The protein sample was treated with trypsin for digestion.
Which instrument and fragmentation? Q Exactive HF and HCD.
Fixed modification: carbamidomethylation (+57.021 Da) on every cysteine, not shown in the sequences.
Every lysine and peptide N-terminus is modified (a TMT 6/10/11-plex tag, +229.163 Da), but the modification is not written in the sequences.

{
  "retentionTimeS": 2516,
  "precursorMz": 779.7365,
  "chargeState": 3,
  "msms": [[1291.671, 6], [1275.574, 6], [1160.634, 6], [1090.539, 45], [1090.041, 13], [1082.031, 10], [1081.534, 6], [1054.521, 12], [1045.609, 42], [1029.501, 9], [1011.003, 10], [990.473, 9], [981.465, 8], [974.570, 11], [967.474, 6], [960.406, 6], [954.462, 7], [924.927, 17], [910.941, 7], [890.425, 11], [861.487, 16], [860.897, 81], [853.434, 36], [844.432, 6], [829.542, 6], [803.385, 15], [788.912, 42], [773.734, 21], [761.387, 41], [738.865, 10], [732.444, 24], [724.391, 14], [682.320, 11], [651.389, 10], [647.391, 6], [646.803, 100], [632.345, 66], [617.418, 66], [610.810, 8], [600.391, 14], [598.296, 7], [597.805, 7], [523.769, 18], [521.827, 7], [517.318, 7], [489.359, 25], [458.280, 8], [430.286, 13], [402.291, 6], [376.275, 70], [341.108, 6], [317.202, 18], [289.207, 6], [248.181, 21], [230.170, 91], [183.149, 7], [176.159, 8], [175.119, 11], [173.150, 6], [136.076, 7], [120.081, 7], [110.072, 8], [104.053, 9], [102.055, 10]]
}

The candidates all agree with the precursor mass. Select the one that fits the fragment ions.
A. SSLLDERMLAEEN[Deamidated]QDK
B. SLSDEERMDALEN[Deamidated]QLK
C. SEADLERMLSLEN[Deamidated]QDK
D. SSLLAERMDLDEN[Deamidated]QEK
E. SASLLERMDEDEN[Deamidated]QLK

Selected: B, SLSDEERMDALEN[Deamidated]QLK. Match counts for b and y ions: 7 for A, 29 for B, 4 for C, 7 for D and 12 for E.

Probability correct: 99%
Fragment assignments: 102.055 (imm. E); 104.053 (imm. M); 230.170 (intact tag); 289.207 (a1); 317.202 (b1); 376.275 (y1); 402.291 (a2); 430.286 (b2); 489.359 (y2); 517.318 (b3); 523.769 (b7^2+); 600.391 (y3-NH3); 617.418 (y3); 632.345 (b4); 646.803 (b9^2+); 682.320 (b10^2+); 724.391 (y10^2+); 732.444 (y4); 738.865 (b11^2+); 761.387 (b5); 773.734 (p-H2O^3+); 788.912 (y11^2+); 803.385 (b12^2+); 844.432 (y12-H2O^2+); 853.434 (y12^2+); 860.897 (b13^2+); 861.487 (y5); 890.425 (b6); 910.941 (y13^2+); 924.927 (b14^2+); 954.462 (y14^2+); 974.570 (y6); 981.465 (b15^2+); 1011.003 (y15^2+); 1029.501 (b7-NH3); 1045.609 (y7); 1160.634 (y8); 1275.574 (b9-NH3); 1291.671 (y9)